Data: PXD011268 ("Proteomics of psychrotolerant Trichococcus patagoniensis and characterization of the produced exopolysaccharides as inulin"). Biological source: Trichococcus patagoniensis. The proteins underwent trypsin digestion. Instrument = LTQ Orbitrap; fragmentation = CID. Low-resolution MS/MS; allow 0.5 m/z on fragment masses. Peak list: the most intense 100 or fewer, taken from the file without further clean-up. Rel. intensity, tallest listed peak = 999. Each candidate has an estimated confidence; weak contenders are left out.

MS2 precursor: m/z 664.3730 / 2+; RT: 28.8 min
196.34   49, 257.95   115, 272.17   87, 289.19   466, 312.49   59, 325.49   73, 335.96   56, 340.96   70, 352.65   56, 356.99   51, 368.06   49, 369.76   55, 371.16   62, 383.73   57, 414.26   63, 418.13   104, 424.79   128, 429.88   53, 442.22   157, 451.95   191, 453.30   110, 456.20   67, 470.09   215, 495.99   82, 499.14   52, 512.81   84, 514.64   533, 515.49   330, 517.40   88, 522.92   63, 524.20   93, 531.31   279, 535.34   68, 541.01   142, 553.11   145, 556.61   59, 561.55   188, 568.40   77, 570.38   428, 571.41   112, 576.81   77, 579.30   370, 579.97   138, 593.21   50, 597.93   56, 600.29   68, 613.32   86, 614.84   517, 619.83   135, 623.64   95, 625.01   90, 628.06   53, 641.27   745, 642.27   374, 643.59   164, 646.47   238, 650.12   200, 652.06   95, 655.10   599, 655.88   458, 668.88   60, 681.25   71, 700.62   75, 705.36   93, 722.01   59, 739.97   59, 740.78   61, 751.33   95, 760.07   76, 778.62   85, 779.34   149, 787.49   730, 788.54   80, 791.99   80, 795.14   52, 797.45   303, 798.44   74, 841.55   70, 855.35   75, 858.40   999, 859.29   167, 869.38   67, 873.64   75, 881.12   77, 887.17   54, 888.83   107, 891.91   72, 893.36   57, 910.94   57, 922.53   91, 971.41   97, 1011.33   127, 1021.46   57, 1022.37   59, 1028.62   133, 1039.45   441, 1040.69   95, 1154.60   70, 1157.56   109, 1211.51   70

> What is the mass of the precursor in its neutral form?
1326.731 Da, obtained as 2 × (m/z − 1.00728).

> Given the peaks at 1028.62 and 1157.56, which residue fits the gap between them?
Peak-to-peak difference 128.94; matches glutamate (E), residue mass 129.04.

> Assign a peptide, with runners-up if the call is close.
VAEGIAKQLENR
Assignment confidence: 0.99

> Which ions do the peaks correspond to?
- y2, 289.19
- y3, 418.13
- y4, 531.31
- y6, 787.49
- y7, 858.40
- y7(2+), 429.88
- y8, 971.41
- y9, 1028.62
- y9(2+), 514.64
- y10, 1157.56
- y10(2+), 579.30
- y11(2+), 614.84
- b5, 470.09
- b8, 797.45
- b10, 1039.45
- b8-H2O, 779.34
- b10-H2O, 1021.46
- a5, 442.22
- a3 or y2-NH3, 272.17
- precursor-H2O(2+), 655.10
- y6 isotope, 788.54
- b8 isotope, 798.44
- y7 isotope, 859.29

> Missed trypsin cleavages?
1, C-terminal to K7.

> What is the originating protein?
Small ribosomal subunit protein uS3 (rpsC, A0A2T5IP89), residues 115 to 126.

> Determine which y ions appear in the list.
y2, y3, y4, y6, y7, y8, y9, y10 and y11.

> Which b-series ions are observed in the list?
b5, b8 and b10.